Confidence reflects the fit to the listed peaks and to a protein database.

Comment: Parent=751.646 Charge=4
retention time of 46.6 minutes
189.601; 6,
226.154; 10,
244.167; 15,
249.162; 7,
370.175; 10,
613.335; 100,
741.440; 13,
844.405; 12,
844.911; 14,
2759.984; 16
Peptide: SAAGAAALALTVDLPPASSEARNSAFGFQGR - toss-up
Measured neutral mass: 3002.555 Da
Labelled peaks: 613.335 = b8

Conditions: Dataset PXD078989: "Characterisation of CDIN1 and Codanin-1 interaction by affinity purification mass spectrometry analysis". The biological material was derived from Homo sapiens. Sample conditions: strain: HUDEP-2. The peptides come from proteins digested with trypsin. The spectra come from Q Exactive, and fragmentation was by HCD.